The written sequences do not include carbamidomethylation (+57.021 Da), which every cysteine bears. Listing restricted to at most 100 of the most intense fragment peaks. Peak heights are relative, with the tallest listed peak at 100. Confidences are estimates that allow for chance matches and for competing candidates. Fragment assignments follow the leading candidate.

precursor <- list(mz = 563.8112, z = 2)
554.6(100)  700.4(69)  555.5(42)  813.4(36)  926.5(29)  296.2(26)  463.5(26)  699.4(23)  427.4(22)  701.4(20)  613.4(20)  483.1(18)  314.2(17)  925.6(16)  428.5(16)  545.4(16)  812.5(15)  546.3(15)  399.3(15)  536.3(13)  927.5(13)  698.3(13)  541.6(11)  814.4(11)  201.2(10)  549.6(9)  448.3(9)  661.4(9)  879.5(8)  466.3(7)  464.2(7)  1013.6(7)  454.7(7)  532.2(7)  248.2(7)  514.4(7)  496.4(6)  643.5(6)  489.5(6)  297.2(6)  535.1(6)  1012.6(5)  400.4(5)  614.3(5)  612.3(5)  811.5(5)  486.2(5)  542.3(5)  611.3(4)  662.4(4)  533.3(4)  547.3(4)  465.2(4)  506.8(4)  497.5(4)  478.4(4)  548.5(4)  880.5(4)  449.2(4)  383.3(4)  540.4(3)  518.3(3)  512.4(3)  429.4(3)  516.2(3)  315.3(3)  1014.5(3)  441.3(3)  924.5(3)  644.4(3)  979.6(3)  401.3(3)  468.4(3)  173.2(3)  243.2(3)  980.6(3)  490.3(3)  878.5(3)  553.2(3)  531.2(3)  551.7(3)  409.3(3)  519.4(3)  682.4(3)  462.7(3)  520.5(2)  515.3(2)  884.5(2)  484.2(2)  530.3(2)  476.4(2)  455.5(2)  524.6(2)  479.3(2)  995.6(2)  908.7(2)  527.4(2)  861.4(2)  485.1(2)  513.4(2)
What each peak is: a2 173.2 | b2 201.2 | y2 248.2 | b3-H2O 296.2 | b3 314.2 | a4 399.3 | b4-H2O 409.3 | b4 427.4 | y3-H2O 448.3 | y3 466.3 | b5-H2O 496.4 | b5 514.4 | b5 iso1 515.3 | precursor-H2O^2 554.6 | y4 613.4 | y4 iso1 614.3 | b6-H2O 643.5 | b6-H2O iso1 644.4 | b6 661.4 | b6 iso1 662.4 | y5-H2O 682.4 | y5 700.4 | y5 iso1 701.4 | y6 813.4 | y6 iso1 814.4 | b7-H2O 861.4 | b7 879.5 | b7 iso1 880.5 | y7 926.5 | y7 iso1 927.5 | b8 980.6 | y8-H2O 995.6 | y8 1013.6 | y8 iso1 1014.5
Matches:
- LSLLSFW(+31.99)TK (high)
Formula: C54H83N11O15
Explained intensity: 54%
Backbone bonds with an ion: 8 of 8
Observed mass: 1125.608 Da
Order taken from the database: none

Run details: The sample: run type: standard; material: synthetic tryptic peptide pool. Which instrument and fragmentation? Orbitrap Fusion ETD and CID. Fragment m/z values are accurate only to about 0.5. The peptides are synthetic standards.